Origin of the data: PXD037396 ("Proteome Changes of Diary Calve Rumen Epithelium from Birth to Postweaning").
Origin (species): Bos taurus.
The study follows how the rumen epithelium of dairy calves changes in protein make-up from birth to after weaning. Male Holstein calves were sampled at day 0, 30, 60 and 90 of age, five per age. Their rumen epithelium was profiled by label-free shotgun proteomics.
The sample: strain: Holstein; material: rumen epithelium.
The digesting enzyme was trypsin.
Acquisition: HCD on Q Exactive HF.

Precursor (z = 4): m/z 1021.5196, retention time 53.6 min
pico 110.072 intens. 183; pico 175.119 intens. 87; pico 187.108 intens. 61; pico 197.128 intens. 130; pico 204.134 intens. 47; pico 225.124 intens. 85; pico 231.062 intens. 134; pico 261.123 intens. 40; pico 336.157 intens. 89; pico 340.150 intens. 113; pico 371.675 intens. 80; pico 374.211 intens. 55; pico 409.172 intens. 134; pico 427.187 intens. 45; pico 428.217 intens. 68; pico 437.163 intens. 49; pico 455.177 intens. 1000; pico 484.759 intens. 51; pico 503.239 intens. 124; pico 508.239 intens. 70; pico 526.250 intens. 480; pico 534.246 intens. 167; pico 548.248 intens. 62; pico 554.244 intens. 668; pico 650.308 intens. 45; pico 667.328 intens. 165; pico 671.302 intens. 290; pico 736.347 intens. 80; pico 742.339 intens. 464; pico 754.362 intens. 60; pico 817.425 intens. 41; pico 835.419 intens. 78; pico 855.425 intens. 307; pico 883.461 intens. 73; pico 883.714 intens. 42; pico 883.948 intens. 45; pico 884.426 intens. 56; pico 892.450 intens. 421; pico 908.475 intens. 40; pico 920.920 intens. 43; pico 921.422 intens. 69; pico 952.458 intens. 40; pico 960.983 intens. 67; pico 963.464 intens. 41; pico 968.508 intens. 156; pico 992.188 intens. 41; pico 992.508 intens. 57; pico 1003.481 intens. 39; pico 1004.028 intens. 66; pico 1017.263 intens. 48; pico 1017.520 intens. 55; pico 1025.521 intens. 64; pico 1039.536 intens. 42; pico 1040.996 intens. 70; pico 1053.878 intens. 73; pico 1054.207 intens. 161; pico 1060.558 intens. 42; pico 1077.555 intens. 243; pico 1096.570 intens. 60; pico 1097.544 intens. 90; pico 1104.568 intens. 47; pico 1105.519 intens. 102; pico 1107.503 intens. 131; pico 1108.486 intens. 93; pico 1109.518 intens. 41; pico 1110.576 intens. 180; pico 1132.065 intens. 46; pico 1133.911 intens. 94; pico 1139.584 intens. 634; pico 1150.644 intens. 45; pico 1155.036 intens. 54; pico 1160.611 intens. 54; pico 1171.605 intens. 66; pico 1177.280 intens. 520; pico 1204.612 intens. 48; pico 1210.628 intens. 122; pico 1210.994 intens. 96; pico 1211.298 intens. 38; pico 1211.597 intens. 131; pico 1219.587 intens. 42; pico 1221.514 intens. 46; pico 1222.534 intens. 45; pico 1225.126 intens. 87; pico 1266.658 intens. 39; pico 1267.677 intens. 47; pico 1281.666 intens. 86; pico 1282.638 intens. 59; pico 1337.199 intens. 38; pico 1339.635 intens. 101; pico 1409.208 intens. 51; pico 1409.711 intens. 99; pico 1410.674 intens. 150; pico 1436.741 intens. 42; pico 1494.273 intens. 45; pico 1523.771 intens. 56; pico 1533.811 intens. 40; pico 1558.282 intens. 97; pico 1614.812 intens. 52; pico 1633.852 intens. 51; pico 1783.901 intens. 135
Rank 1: [-17.0265]-QIDDVLSVASVRPAVLQVEC[+57.0215]HPYLAQNELIAHC[+57.0215]QAR
Confidence: 99%
Molecular formula: C177H284N52O55S2
Error: +0.7 ppm
Explained intensity: 77%
Species: Bos taurus
Neutral mass: 4082.049 Da
Order taken from the database: Q1-I2, S10-V11, P13-V15, L16-Q17, P22-Y23, Q34-A35
Fragment matches:
175.119,y1
374.211,y3
534.246,y4
671.302,y5
336.157,y5++
742.339,y6
371.675,y6++
855.425,y7
428.217,y7++
968.508,y8
484.759,y8++
1097.544,y9
1211.597,y10
1339.635,y11
1410.674,y12
1523.771,y13
1783.901,y15
892.450,y15++
960.983,y16++
1040.996,y17++
1105.519,y18++
1155.036,y19++
1409.208,y24++
1053.878,y27+++
1077.555,y28+++
1139.584,y30+++
1177.280,y31+++
225.124,b2
340.150,b3
455.177,b4
554.244,b5
667.328,b6
754.362,b7
1110.576,b11
1266.658,b12
1533.811,b15
1337.199,b24++
1436.741,b26++
1558.282,b28++
1614.812,b29++
883.461,y15-H2O++
883.948,y15-NH3++
952.458,y16-NH3++
437.163,b4-H2O
650.308,b6-NH3
736.347,b7-H2O
835.419,b8-H2O
197.128,a2
526.250,a5
1017.263,precursor-NH3++++
187.108,internal SV
231.062,internal DD
261.123,internal PY
110.072,imm. H
1017.520,precursor-NH3++++ 13C
1054.207,y27+++ 13C
1409.711,y24++ 13C